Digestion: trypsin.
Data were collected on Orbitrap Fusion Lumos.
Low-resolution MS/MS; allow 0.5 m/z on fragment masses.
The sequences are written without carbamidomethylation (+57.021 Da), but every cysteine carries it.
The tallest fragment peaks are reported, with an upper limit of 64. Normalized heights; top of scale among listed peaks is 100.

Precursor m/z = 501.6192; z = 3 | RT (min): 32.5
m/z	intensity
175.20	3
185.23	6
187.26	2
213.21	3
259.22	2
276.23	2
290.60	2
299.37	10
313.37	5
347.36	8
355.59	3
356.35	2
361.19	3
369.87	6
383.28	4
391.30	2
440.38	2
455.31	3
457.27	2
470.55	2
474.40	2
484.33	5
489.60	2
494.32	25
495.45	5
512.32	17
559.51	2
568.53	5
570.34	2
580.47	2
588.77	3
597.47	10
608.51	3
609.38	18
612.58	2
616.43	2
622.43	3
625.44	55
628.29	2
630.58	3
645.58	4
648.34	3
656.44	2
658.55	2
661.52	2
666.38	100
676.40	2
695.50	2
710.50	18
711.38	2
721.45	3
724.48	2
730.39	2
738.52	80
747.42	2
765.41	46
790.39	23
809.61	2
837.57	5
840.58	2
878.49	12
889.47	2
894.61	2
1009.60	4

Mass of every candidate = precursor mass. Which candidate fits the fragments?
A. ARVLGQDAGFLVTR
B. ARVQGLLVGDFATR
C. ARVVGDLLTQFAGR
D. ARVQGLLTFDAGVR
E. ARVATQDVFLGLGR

B, ARVQGLLVGDFATR. How many b and y ions does each candidate match? 7 for A, 19 for B, 6 for C, 12 for D and 3 for E.

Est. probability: 99%
Assigned peaks:
666.38: y6
738.52: b7
625.44: b6
765.41: y7
494.32: y4
609.38: y5
710.50: a7
512.32: b5
878.49: y8
299.37: a3
597.47: a6
347.36: y3
369.87: b7²⁺
495.45: y4+i
837.57: b8
484.33: a5
313.37: b6²⁺
1009.60: b10
383.28: y7²⁺
648.34: y6-H2O
721.45: b7-NH3
455.31: b4
588.77: y11²⁺
175.20: y1
747.42: y7-H2O
276.23: y2
894.61: b9